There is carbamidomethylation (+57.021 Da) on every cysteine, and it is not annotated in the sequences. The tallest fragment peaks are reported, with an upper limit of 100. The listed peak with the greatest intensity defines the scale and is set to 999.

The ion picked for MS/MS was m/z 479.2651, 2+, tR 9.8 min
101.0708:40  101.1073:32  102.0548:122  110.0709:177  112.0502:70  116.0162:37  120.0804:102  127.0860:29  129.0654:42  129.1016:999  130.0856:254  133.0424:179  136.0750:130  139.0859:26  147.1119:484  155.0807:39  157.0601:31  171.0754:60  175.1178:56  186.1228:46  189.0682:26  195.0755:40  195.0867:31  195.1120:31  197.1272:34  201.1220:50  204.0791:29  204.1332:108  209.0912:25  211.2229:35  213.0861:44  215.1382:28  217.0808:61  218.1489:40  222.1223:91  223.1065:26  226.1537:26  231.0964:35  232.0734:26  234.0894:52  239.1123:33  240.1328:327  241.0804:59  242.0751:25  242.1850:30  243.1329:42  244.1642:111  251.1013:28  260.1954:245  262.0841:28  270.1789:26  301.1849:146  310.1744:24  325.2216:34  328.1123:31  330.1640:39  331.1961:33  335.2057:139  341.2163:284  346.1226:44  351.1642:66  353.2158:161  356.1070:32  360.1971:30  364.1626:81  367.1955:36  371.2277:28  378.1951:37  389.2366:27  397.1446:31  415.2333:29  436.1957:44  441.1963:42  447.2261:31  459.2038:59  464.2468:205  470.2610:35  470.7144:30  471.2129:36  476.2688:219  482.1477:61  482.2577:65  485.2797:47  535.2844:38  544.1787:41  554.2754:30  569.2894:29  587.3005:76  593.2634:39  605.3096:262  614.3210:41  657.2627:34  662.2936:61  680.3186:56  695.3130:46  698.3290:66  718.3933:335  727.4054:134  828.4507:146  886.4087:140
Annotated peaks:
mz,ion
147.1119,y1 +K
260.1954,y2 +I
389.2366,y3 +E
476.2688,y4 +S
605.3096,y5 +E
718.3933,y6 +L
240.1328,b2 +(pyro)-QK
353.2158,b3 +L
482.2577,b4 +E
569.2894,b5 +S
698.3290,b6 +E
129.1016,y1-H2O
130.0856,y1-NH3
242.1850,y2-H2O
371.2277,y3-H2O
587.3005,y5-H2O
415.2333,y7-NH3 2+
222.1223,b2-H2O
223.1065,b2-NH3
335.2057,b3-H2O
464.2468,b4-H2O
680.3186,b6-H2O
325.2216,a3
470.2610,precursor-H2O 2+
328.1123,int ESE-H2O
330.1640,int LES
346.1226,int ESE
459.2038,int LESE
101.0708,Q immonium
101.1073,K immonium
102.0548,E immonium
Candidates: {"(pyro)-QKLESEIK": "very strong, 99%"}
Modifications: cyclisation to pyroglutamate on the N-terminus
Cleavages seen: 6 of 7
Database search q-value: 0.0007
Source protein: Myosin heavy chain, striated muscle-like isoform X1 (LOC116299520, A0A6P8IE54)
Neutral mass: 956.516 Da
Residues the ladder does not order: Q1-K2

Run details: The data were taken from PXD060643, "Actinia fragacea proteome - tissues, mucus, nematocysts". This sample is of Actinia fragacea origin. The sample: extract: SDT buffer protein extract, trypsin digest. The digest was prepared with trypsin. Mass spectrometer: Q Exactive HF. Fragmentation method: HCD.